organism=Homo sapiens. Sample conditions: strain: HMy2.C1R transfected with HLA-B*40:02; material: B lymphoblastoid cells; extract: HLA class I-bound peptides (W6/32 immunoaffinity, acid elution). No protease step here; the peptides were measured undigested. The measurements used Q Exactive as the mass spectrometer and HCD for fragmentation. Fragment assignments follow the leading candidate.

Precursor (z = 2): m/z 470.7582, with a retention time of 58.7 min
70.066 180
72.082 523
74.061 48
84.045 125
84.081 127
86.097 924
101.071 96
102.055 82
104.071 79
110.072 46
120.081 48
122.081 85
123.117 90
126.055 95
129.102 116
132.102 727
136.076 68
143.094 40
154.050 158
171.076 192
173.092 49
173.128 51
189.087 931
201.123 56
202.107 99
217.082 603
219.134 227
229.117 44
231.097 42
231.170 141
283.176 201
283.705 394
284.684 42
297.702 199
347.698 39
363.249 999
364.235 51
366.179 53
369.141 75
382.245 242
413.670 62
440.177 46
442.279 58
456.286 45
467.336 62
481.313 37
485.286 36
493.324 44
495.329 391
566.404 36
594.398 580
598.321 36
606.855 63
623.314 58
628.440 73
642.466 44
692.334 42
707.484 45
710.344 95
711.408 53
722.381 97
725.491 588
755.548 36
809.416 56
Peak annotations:
132.102 y(1)
231.170 y(2)
369.141 b(3)
440.177 b(4)
710.344 b(7)
809.416 b(8)
692.334 b(7)-H2O
84.045 a(1)
72.082 imm(V)
84.081 imm(K-NH3)
86.097 imm(L/I)
101.071 imm(Q)
102.055 imm(E)
What it could be:
  [Gln->pyro-Glu]-QEQAAKAVL	55%
  VEHISGVSL	25%
Observed mass: 939.502 Da